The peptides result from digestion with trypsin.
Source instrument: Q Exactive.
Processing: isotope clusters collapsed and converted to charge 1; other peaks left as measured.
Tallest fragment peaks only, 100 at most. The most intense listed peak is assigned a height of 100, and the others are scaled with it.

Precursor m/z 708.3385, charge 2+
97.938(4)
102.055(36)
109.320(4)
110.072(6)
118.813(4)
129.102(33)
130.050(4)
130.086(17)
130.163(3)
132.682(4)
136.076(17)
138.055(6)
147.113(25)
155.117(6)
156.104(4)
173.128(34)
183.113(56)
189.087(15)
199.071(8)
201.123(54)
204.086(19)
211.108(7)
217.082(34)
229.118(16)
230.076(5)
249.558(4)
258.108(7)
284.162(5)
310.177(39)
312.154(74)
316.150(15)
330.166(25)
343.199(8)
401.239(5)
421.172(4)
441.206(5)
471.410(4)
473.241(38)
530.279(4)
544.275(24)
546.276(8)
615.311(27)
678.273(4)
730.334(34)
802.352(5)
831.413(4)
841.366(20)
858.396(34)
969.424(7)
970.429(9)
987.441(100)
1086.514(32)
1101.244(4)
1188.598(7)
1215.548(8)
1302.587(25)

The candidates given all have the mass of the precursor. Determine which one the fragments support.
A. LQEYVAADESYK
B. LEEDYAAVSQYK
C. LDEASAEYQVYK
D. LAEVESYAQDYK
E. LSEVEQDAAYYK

Pick E, LSEVEQDAAYYK.

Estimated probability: 99%
Marked peaks: imm. E (102.055), y1-H2O (129.102), y1-NH3 (130.086), imm. Y (136.076), y1 (147.113), a2 (173.128), b2-H2O (183.113), int. SE-CO (189.087), int. SE-H2O (199.071), b2 (201.123), int. EV-H2O (211.108), int. SE (217.082), int. EV (229.118), int. EQ (258.108), y2 (310.177), b3-H2O (312.154), int. SEV (316.150), b3 (330.166), int. DAAY (421.172), y3 (473.241), y4 (544.275), y5 (615.311), y6 (730.334), y7-NH3 (841.366), y7 (858.396), y8-H2O (969.424), y8-NH3 (970.429), y8 (987.441), y9 (1086.514), y10 (1215.548), y11 (1302.587)